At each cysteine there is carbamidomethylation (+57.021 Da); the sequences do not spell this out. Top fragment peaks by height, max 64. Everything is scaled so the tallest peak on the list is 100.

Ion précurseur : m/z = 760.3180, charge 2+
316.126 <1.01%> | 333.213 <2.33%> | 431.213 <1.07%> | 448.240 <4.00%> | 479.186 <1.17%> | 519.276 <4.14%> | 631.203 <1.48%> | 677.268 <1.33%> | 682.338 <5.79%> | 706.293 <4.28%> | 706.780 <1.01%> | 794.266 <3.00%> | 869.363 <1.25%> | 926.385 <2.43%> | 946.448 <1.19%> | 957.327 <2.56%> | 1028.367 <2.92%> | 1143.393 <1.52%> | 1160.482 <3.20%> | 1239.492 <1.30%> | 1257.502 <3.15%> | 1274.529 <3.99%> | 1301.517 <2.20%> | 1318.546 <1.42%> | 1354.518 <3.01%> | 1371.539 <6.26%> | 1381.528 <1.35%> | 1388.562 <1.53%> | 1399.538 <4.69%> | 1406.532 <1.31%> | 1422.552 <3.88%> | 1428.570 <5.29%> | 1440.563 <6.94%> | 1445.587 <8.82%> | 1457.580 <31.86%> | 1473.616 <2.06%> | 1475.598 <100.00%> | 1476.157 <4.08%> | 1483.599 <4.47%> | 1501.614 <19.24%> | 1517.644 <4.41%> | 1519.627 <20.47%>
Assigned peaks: none made
Best candidate: none found
Precursor neutral mass: 1518.621 Da

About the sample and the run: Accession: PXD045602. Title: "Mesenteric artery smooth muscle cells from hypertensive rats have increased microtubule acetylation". The sample comes from Rattus norvegicus. Sample details: material: mesenteric artery; extract: anti-acetylated tubulin immunoprecipitation, trypsin and Glu-C digest. Cleavage enzyme: trypsin. The instrument in this experiment was timsTOF Pro. Fragment peaks have been charge-reduced to 1+ wherever their charge could be determined.